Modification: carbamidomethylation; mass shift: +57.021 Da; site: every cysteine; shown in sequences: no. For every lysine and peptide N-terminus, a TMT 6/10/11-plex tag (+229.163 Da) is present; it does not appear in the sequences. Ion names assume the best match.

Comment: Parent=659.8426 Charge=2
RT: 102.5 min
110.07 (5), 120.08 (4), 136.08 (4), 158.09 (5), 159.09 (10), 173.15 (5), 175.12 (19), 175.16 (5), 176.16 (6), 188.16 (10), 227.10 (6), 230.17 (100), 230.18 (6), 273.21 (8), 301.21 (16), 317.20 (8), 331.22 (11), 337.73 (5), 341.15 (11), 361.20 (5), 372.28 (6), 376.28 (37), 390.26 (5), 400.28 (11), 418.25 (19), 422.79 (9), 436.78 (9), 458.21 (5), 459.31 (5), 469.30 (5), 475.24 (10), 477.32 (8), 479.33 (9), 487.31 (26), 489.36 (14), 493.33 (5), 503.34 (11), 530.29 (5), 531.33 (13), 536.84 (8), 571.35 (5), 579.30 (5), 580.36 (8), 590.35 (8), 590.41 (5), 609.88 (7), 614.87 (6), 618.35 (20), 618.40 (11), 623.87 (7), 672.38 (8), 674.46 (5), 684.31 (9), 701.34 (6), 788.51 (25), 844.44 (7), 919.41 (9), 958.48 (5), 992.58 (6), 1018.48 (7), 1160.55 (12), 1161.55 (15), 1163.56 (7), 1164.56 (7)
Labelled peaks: 175.12 = y1 +R, 361.20 = y2 +W, 475.24 = y3 +N, 701.34 = y5 +PE, 919.41 = y7 +SM, 1018.48 = y8 +V, 301.21 = b1 +A, 400.28 = b2 +V, 487.31 = b3 +S, 618.35 = b4 +M, 844.44 = b6 +PE, 958.48 = b7 +N, 158.09 = y1-17, 458.21 = y3-17, 684.31 = y5-17, 469.30 = b3-18, 273.21 = a1, 372.28 = a2, 459.31 = a3, 590.35 = a4, 341.15 = int PEN, 159.09 = immonium W, 230.17 = intact tag
Putative peptide: AVSMPENWR - very high
Modified residues: only the fixed ones; Formula: C55[13C]4H92N15[15N]O16S

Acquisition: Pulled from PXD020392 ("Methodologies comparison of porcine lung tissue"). Species of origin: Sus scrofa domesticus. The study compares lung proteomes of control pigs and pigs that breathed hydrogen sulfide, using this as a test case for MS2, SPS-MS3 and real-time-search MS3 acquisition of TMT-labelled peptides. All conditions are pooled in one TMT 11-plex, so each run holds a mix of control and H2S samples and differs only in acquisition method. The peptides come from proteins digested with trypsin. For these measurements the instrument was Orbitrap Fusion Lumos and fragmentation was done by HCD.